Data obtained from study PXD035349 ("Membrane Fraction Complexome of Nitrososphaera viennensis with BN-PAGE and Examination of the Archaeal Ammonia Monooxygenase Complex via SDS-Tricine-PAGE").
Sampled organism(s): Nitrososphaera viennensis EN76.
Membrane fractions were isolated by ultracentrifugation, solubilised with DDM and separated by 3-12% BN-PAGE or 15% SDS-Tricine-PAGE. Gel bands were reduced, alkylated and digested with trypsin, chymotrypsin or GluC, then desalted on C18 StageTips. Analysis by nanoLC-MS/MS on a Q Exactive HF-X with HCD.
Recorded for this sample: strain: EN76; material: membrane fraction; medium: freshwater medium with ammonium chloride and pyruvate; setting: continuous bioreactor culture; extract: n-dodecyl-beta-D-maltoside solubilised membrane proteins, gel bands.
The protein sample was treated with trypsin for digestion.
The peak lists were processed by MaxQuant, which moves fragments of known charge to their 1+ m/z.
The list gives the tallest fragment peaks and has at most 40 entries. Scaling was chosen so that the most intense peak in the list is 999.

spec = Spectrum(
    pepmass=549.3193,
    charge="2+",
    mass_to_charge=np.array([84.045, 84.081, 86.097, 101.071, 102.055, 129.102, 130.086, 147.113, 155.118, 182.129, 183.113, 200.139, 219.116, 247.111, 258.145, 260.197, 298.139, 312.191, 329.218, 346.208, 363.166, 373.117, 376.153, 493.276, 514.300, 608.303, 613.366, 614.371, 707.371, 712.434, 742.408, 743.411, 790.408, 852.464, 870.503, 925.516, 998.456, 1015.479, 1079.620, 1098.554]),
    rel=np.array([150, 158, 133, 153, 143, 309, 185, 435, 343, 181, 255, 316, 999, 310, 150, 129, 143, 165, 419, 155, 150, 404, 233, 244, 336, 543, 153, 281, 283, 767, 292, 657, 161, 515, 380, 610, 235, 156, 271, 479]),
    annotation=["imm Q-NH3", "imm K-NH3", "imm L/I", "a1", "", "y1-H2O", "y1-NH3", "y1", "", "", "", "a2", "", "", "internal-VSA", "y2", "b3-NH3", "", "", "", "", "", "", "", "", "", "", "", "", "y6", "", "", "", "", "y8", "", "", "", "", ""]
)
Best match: QVSAPVQQLK (90%)
Modified residues: none
Elemental formula: C48H84N14O15
Precursor error: -0.0 ppm
Intensity explained: 28%
Observed mass: 1096.624 Da
Residues the ladder does not order: Q1-V2, S3-A4, P5-Q8